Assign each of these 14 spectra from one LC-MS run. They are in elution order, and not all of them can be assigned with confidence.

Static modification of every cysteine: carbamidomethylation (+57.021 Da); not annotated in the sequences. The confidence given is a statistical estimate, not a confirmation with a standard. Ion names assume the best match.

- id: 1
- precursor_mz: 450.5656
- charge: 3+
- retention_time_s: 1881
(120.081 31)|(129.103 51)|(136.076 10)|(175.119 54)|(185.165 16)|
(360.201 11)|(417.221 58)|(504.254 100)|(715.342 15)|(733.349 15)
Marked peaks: 175.119 (y1 +R), 360.201 (y3 +GQ), 417.221 (y4 +G), 504.254 (y5 +S), 733.349 (b7), 715.342 (b7-H2O), 120.081 (immonium F)
Potential peptides:
* EKDFAAALSGGQR | very likely, 90%

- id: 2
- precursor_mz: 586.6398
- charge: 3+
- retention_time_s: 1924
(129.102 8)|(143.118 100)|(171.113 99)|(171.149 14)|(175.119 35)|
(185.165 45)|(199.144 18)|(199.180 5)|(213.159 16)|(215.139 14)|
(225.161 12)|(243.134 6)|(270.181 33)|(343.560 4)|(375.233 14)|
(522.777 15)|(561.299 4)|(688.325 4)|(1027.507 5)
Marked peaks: 175.119 (y1 +R), 375.233 (y3 +SL), 561.299 (y5 +GE), 522.777 (y9 2+), 688.325 (y12 2+ +ESD), 171.113 (b2 +AV), 270.181 (b3 +V), 143.118 (a2), 171.149 (internal VV-CO), 185.165 (internal VI-CO), 199.144 (internal VV), 213.159 (internal VI), 215.139 (internal IE-CO), 243.134 (internal IE)
Potential peptides:
* AVVIESDPETRGESLR | very likely, 90%

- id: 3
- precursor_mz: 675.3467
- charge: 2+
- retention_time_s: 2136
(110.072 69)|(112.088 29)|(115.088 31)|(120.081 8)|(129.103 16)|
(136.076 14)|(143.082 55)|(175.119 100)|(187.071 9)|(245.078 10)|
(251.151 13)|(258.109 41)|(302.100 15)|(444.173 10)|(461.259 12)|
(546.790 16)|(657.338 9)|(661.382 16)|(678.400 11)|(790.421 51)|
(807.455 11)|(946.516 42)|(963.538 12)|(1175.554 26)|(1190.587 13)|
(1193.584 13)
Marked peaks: 175.119 (y1 +R), 678.400 (y5), 807.455 (y6 +E), 963.538 (y8 +GV), 546.790 (y9 2+ +E), 143.082 (b2 +AA), 258.109 (b3 +D), 444.173 (b5 +EG), 461.259 (y3-NH3), 661.382 (y5-NH3), 790.421 (y6-NH3), 946.516 (y8-NH3), 1190.587 (y10-NH3), 115.088 (a2), 187.071 (internal AD), 245.078 (internal DE), 302.100 (internal DEG), 112.088 (immonium R-NH3), 120.081 (immonium F)
Potential peptides:
* AADEGVETVFRR | near certain, 99%

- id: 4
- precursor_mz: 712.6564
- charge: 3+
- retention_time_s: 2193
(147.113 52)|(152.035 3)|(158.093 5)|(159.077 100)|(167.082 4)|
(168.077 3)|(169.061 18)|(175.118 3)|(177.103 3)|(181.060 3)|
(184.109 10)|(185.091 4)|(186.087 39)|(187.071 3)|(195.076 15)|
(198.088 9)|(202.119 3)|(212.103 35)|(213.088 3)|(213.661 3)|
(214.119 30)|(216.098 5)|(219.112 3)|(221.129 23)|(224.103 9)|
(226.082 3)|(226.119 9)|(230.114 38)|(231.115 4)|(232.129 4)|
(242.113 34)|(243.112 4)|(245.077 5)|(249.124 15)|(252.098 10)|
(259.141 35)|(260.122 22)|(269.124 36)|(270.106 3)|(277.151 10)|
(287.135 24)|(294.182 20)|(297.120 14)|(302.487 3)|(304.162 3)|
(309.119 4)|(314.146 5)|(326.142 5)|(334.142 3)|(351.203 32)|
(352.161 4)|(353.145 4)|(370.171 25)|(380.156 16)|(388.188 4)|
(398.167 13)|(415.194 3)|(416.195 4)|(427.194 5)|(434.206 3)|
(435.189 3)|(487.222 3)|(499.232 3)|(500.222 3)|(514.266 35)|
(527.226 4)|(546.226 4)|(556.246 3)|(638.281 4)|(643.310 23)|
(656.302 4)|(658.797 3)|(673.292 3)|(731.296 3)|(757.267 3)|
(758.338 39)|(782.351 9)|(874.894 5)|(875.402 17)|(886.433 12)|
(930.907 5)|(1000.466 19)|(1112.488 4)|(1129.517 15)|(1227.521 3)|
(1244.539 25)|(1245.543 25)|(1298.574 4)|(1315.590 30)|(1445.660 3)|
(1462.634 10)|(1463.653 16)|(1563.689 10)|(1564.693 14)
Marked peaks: 147.113 (y1 +K), 294.182 (y2 +F), 351.203 (y3 +G), 514.266 (y4 +Y), 643.310 (y5 +E), 758.338 (y6 +D), 886.433 (y7 +K), 1000.466 (y8 +N), 1129.517 (y9 +E), 1244.539 (y10 +D), 1315.590 (y11 +A), 1462.634 (y12 +F), 1563.689 (y13 +T), 782.351 (y13 2+), 874.894 (y15 2+ +GQ), 159.077 (b2 +TG), 260.122 (b3 +T), 388.188 (b4 +Q), 277.151 (y2-NH3), 249.124 (y4-NH3 2+), 1112.488 (y9-NH3), 1227.521 (y10-NH3), 1298.574 (y11-NH3), 242.113 (b3-H2O), 370.171 (b4-H2O), 427.194 (b5-H2O), 556.246 (b6-NH3), 656.302 (b7-H2O), 875.402 (b9-NH3), 232.129 (a3), 158.093 (internal QG-CO), 186.087 (internal QG), 187.071 (internal AD), 202.119 (internal TQ-CO), 212.103 (internal TQ-H2O), 219.112 (internal FA), 230.114 (internal TQ), 245.077 (internal DE), 269.124 (internal GTQ-H2O), 287.135 (internal GTQ), 314.146 (internal QGQ), 334.142 (internal FAD), 415.194 (internal TQGQ), 434.206 (internal GQTF), 435.189 (internal TFAD), 231.115 (internal TQ M+1), 1245.543 (y10 M+1), 1564.693 (y13 M+1)
Potential peptides:
* TGTQGQTFADENKDEYGFK | near certain, 99%

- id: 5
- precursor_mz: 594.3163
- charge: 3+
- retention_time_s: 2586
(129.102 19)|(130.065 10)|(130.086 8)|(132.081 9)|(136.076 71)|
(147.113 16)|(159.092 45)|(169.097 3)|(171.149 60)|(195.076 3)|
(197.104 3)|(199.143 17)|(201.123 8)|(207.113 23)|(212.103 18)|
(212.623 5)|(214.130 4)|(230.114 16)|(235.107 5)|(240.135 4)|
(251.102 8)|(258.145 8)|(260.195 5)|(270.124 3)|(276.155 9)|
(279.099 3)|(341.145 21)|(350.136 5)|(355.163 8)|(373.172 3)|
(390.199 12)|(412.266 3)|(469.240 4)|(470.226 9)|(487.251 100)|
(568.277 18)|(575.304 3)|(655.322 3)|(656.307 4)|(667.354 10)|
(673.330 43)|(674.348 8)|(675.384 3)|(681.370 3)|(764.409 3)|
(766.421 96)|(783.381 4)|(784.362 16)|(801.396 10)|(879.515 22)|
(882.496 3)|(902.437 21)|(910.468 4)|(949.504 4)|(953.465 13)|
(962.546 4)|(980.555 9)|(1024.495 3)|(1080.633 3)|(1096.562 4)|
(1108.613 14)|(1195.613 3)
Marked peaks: 147.113 (y1 +K), 276.155 (y2 +E), 390.199 (y3 +N), 487.251 (y4 +P), 673.330 (y5 +W), 801.396 (y6 +Q), 902.437 (y7 +T), 199.143 (b2 +VV), 412.266 (b4 +GR), 766.421 (b8), 980.555 (b10 +IT), 1108.613 (b11 +Q), 129.102 (y1-H2O), 130.086 (y1-NH3), 258.145 (y2-H2O), 373.172 (y3-NH3), 469.240 (y4-H2O), 470.226 (y4-NH3), 655.322 (y5-H2O), 656.307 (y5-NH3), 783.381 (y6-H2O), 784.362 (y6-NH3), 962.546 (b10-H2O), 171.149 (a2), 169.097 (internal PA), 212.103 (internal PN), 214.130 (internal GR), 230.114 (internal TQ), 240.135 (internal PAA), 341.145 (internal PNE), 355.163 (internal PAAD), 159.092 (immonium W)
Potential peptides:
* VVGRPAADITQWPNEK | near certain, 99%

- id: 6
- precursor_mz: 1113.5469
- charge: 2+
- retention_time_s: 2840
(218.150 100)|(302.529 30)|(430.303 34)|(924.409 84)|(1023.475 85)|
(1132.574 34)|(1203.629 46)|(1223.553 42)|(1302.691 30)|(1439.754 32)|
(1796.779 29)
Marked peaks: 218.150 (y2 +AK), 430.303 (y4 +LV), 1132.574 (y11), 1203.629 (y12 +A), 1302.691 (y13 +V), 1439.754 (y14 +H), 924.409 (b9), 1023.475 (b10 +V), 1223.553 (b12 +AE), 1796.779 (b18)
Potential peptides:
* AGGELTEEHVAETQSAADLVAK | very likely, 90%

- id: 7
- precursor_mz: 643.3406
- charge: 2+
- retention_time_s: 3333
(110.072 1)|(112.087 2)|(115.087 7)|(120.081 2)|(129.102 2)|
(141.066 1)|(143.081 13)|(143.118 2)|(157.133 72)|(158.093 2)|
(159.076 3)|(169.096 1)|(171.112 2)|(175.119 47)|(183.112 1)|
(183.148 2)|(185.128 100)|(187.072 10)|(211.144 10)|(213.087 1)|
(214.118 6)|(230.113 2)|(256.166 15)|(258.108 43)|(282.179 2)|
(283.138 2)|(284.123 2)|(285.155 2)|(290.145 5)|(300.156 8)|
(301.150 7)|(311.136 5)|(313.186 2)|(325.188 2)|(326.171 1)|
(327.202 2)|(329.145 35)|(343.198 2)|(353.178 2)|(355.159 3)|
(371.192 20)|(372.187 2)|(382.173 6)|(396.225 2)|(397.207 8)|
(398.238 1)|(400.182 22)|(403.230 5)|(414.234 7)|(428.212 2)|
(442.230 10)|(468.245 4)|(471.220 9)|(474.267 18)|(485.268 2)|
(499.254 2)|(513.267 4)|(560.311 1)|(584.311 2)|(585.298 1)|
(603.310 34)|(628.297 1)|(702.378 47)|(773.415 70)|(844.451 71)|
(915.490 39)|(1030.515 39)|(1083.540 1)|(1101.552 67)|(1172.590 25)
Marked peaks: 175.119 (y1 +R), 290.145 (y2 +D), 403.230 (y3 +L), 474.267 (y4 +A), 603.310 (y5 +E), 702.378 (y6 +V), 773.415 (y7 +A), 844.451 (y8 +A), 915.490 (y9 +A), 1030.515 (y10 +D), 1101.552 (y11 +A), 1172.590 (y12 +A), 185.128 (b2 +IA), 256.166 (b3 +A), 371.192 (b4 +D), 442.230 (b5 +A), 513.267 (b6 +A), 158.093 (y1-NH3), 585.298 (y5-H2O), 1083.540 (y11-H2O), 353.178 (b4-H2O), 157.133 (a2), 343.198 (a4), 414.234 (a5), 485.268 (a6), 115.087 (internal AA-CO), 143.081 (internal AA), 143.118 (internal AV-CO), 159.076 (internal AD-CO), 171.112 (internal AV), 187.072 (internal AD), 214.118 (internal AAA), 258.108 (internal AAD), 300.156 (internal AVE), 313.186 (internal AAAV), 329.145 (internal AADA), 112.087 (immonium R-NH3)
Potential peptides:
* IAADAAAVEALDR | near certain, 99%

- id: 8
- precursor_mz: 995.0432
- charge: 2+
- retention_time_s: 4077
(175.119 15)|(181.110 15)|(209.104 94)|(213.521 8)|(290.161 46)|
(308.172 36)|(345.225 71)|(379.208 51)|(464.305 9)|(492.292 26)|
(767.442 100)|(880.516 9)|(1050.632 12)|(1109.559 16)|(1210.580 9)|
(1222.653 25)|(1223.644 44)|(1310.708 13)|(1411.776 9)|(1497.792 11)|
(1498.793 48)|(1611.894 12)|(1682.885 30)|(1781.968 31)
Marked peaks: 175.119 (y1 +R), 345.225 (y3 +GL), 767.442 (y7), 880.516 (y8 +I), 1050.632 (y10 +AV), 1497.792 (y15), 209.104 (b2 +HA), 308.172 (b3 +V), 379.208 (b4 +A), 492.292 (b5 +I), 1109.559 (b12), 1222.653 (b13 +I), 290.161 (b3-H2O), 181.110 (a2)
Potential peptides:
* HAVAISTGSDAVIPPIDGLR | very likely, 90%

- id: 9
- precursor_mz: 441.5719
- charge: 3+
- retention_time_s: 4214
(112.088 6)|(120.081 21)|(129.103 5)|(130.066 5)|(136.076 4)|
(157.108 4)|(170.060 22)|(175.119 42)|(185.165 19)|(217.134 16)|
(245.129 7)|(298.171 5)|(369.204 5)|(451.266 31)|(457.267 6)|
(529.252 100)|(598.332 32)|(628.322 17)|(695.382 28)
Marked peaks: 175.119 (y1 +R), 451.266 (y3 +YL), 598.332 (y4 +F), 695.382 (y5 +P), 529.252 (b4), 628.322 (b5 +V), 157.108 (y1-H2O), 217.134 (internal PF-CO), 245.129 (internal PF), 112.088 (immonium R-NH3), 120.081 (immonium F), 136.076 (immonium Y)
Potential peptides:
* RWADVPFYLR | near certain, 99%

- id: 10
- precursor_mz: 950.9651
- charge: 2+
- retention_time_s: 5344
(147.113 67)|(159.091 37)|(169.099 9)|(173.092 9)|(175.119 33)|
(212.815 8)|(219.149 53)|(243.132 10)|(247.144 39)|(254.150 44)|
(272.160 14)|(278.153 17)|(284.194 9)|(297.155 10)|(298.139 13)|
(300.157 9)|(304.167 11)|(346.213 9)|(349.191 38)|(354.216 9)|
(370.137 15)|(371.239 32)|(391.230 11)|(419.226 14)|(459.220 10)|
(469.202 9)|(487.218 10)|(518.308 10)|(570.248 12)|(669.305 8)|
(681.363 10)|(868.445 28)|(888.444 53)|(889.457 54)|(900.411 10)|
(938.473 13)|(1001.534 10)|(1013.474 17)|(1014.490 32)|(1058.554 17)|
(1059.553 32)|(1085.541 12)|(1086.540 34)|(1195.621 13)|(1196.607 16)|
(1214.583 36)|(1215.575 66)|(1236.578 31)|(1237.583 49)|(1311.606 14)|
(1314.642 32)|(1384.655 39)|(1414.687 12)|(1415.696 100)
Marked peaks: 147.113 (y1 +K), 278.153 (y2 +M), 349.191 (y3 +A), 888.444 (y8), 1001.534 (y9 +L), 1058.554 (y10 +G), 1195.621 (y11 +H), 247.144 (b2 +VF), 304.167 (b3 +G), 1013.474 (b9), 219.149 (a2), 298.139 (internal PAE), 159.091 (immonium W)
Potential peptides:
* VFGWDTHGLPAELEAMK | near certain, 99%

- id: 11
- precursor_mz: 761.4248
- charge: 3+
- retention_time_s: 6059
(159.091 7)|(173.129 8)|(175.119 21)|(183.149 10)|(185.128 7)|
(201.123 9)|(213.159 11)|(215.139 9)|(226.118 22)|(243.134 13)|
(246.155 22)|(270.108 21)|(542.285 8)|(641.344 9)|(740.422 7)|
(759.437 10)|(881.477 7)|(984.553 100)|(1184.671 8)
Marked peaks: 175.119 (y1 +R), 759.437 (y7), 984.553 (y9 +PQ), 1184.671 (y11 +TV), 243.134 (b2 +IE), 542.285 (b5 +EAV), 641.344 (b6 +V), 740.422 (b7 +V), 215.139 (a2), 173.129 (internal SL-CO), 185.128 (internal AL), 201.123 (internal SL), 226.118 (internal PQ)
Potential peptides:
* IEEAVVVASSLTVPQVTALAER | very likely, 90%

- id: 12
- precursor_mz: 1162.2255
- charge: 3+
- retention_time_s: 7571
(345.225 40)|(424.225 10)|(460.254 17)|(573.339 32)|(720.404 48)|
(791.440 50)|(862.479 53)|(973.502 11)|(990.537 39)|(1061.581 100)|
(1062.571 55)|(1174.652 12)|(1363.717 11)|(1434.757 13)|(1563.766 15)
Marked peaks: 345.225 (y3 +AVR), 460.254 (y4 +D), 573.339 (y5 +L), 720.404 (y6 +F), 791.440 (y7 +A), 862.479 (y8 +A), 990.537 (y9 +Q), 1061.581 (y10 +A), 1174.652 (y11 +I), 1363.717 (b13), 1434.757 (b14 +A), 1563.766 (b15 +E), 973.502 (y9-NH3), 424.225 (b5-H2O)
Potential peptides:
* AGALELEGVWSHIAEASDEDDDIAQAAFLDAVR | very likely, 90%

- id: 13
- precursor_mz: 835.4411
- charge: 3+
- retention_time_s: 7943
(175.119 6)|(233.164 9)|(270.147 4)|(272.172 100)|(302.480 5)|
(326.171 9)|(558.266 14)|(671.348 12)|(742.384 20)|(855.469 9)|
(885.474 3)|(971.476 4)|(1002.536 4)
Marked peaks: 175.119 (y1 +R), 272.172 (y2 +P), 742.384 (y6), 671.348 (b12 2+)
Potential peptides:
* MTSTLERPTRPAQPPVGERQPR | toss-up, 60%

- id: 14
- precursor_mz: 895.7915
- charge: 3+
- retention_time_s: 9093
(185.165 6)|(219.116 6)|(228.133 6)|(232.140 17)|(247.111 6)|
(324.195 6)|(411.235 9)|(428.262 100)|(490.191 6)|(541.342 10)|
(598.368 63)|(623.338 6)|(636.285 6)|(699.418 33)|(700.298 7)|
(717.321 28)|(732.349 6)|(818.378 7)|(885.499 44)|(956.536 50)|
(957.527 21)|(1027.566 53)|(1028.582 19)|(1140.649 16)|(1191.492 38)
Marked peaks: 232.140 (y2 +GR), 428.262 (y4 +PV), 541.342 (y5 +I), 598.368 (y6 +G), 699.418 (y7 +T), 885.499 (y8 +W), 956.536 (y9 +A), 1027.566 (y10 +A), 1140.649 (y11 +I), 247.111 (b2 +M(+15.99)V), 490.191 (b4 +NE), 717.321 (b6 +QV), 818.378 (b7 +T), 1191.492 (b10 +EED), 411.235 (y4-NH3), 700.298 (b6-NH3), 219.116 (a2), 228.133 (internal QV)
Potential peptides:
* M(+15.99)VNEQVTEEDIAAVIAAWTGIPVGR | near certain, 99%

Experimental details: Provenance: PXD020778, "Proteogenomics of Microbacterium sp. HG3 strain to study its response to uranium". organism=Microbacterium sp. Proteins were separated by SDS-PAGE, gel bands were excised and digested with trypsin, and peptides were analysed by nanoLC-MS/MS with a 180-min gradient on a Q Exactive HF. Proteolysis was carried out with trypsin. Instrument | Q Exactive HF.